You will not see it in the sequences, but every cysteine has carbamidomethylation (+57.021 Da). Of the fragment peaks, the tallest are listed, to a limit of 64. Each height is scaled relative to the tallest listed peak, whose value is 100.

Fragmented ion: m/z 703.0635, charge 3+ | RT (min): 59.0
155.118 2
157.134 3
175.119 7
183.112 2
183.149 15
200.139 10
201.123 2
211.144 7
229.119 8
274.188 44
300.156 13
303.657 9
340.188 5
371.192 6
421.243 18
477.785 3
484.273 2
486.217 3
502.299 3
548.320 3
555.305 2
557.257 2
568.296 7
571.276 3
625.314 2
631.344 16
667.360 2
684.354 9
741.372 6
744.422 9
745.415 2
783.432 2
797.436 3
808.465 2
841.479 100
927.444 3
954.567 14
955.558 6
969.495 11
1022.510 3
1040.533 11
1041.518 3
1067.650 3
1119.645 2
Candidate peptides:
1. LDALAAELGDALLPLELDVR, near certain, 99%
Chemical formula: C94H159N23O31
Calculated mass: 2106.1572 Da
Matched intensity: 83%
Precursor neutral mass: 2106.169 Da
Peak identities:
175.119: y1
274.188: y2
502.299: y4
631.344: y5
744.422: y6
841.479: y7
421.243: y7(2+)
954.567: y8
477.785: y8(2+)
1067.650: y9
229.119: b2
300.156: b3
484.273: b5
555.305: b6
684.354: b7
797.436: b8
969.495: b10
1040.533: b11
1022.510: b11-18
201.123: a2
183.149: int(LP-28)
211.144: int(LP)
340.188: int(PLE)
371.192: int(DALA)
568.296: int(PLELD)

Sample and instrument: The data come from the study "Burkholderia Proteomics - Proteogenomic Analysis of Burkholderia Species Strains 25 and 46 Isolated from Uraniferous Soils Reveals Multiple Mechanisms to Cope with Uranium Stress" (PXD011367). The biological material was derived from Burkholderia sp. H5.7(2011). Recorded for this sample: strain: SRS-46; genome: SAMN08567954; material: cells; treatment: untreated (no uranium); dose: 0 µM uranium; time: 1 day; medium: 4 M medium with 0.04% yeast extract. The protease here was trypsin. Analysis was carried out on Q Exactive.